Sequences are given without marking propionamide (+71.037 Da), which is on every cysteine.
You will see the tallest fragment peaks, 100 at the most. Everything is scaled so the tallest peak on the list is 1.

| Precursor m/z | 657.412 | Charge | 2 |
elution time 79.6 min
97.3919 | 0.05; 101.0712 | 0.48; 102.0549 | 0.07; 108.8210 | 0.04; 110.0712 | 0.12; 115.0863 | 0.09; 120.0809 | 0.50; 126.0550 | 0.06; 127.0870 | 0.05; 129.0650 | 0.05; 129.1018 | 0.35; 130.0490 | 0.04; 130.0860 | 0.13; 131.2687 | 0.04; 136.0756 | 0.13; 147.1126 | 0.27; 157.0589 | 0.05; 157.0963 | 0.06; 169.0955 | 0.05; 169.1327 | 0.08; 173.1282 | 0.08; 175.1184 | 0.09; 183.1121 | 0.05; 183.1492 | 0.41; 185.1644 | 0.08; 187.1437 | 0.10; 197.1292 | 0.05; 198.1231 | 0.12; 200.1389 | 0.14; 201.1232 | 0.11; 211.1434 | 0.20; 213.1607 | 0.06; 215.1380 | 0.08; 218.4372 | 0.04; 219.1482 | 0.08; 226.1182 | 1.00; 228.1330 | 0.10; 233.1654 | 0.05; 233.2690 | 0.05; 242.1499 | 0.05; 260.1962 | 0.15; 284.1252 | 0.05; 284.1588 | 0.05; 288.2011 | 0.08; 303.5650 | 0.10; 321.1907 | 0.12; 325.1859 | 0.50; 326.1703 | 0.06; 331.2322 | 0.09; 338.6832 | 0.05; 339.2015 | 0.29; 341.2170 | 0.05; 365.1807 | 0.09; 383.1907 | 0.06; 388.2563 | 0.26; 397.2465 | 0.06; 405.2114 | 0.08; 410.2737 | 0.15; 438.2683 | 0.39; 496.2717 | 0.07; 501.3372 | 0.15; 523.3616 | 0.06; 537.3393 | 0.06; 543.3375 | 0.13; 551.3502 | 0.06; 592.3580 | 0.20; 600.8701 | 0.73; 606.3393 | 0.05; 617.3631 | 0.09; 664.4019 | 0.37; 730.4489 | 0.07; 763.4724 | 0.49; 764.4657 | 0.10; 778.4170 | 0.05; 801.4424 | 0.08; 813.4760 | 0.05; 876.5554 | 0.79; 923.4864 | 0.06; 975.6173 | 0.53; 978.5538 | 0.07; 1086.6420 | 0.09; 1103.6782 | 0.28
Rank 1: LPQVLVYLGALK
Conf.: firm
Mods: none | Elemental formula: C64H108N14O15 | Calculated monoisotopic mass: 1312.8119 Da | Share of listed intensity explained: 73% | Bond coverage: 11 of 11 | From protein: Queuosine 5'-phosphate N-glycosylase/hydrolase (QNG1, Q1JP73) | Species: Bos taurus | Precursor neutral mass: 1312.809 Da
Fragment annotation:
  226.12 int PQ
  876.56 y8
  600.87 y11(2+)
  975.62 y9
  325.19 int PQV
  763.47 y7
  101.07 immonium Q
  183.15 a2
  438.27 b4
  664.40 y6
  129.10 y1-H2O
  339.20 b3
  1103.68 y10
  147.11 y1
  388.26 y4
  211.14 b2
  592.36 y11-NH3(2+)
  260.20 y2
  501.34 y5
  410.27 a4
  200.14 int QV-CO
  136.08 immonium Y
  130.09 y1-NH3
  321.19 b3-H2O
  198.12 int PQ-CO
  228.13 int QV
  331.23 y3
  1086.64 y10-NH3
  185.16 int VL-CO
  405.21 int YLGA
  537.34 int PQVLV
  551.35 b5
  523.36 a5
  213.16 int VL
  341.22 int QVL
  129.07 int GA
  242.15 int LGA
  813.48 b7

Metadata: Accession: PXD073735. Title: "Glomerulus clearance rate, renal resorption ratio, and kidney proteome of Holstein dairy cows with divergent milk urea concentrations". Organism of origin: Bos taurus. Recorded for this sample: strain: German Holstein; material: kidney cortex and medulla; medium: total mixed ration, 15% crude protein. The proteins underwent trypsin digestion. Instrument for these spectra: Q Exactive HF.